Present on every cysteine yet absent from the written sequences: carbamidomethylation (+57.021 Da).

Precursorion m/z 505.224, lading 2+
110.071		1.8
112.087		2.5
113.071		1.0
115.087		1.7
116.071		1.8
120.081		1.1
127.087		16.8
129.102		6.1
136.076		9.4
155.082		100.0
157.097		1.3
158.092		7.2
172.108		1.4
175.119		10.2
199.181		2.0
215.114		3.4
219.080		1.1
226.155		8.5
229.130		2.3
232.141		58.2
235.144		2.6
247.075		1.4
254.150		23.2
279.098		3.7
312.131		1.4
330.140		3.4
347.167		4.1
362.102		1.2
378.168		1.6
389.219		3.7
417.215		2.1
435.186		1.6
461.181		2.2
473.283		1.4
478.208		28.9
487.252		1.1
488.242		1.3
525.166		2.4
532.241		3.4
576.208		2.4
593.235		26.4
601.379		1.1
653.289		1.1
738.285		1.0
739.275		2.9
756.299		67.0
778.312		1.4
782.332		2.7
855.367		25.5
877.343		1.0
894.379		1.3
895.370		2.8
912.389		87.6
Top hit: PGVYDMDGR [99%]
Modified residues: none
Chemical formula: C42H64N12O15S
Intensity explained: 95%
Protein match: Laminin subunit alpha-3 (LAMA3, Q16787)
Taxon: Homo sapiens
Neutral mass: 1008.433 Da
Specificity: one end was not made by the enzyme
Order not fixed by the main ion series: none
Peak labels: y1 (175.119); y2 (232.141); y3 (347.167); y4 (478.208); y5 (593.235); y6 (756.299); y7 (855.367); y8 (912.389); b2 (155.082); b3 (254.150); b4 (417.215); b5 (532.241); b7 (778.312); y1-NH3 (158.092); y2-NH3 (215.114); y3-NH3 (330.140); y4-NH3 (461.181); y5-NH3 (576.208); y6-H2O (738.285); y6-NH3 (739.275); y8-H2O (894.379); y8-NH3 (895.370); a2 (127.087); a3 (226.155); a4 (389.219); int. GV-CO (129.102); int. GV (157.097); int. DM-CO (219.080); int. DM (247.075); int. YD (279.098); int. DMD (362.102); int. VYD (378.168); int. GVYD (435.186); int. YDMD (525.166); Imm-R-NH3 (112.087); Imm-Y (136.076)

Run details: The sample is from Homo sapiens. The study asks how the expression level of the dominant keratin 14 R125P mutation, which causes epidermolysis bullosa simplex, reshapes the adhesome and matrisome. Integrin adhesion complexes were isolated from isogenic human keratinocyte lines expressing defined ratios of wild-type and mutant K14 and quantified by label-free spectral-count proteomics. The sample: material: integrin adhesion complexes from keratinocytes; time: 72 h culture; extract: DTBP-crosslinked integrin adhesion complex isolation, in-gel trypsin digestion. Protease for the digest: trypsin. Source instrument: Q Exactive HF.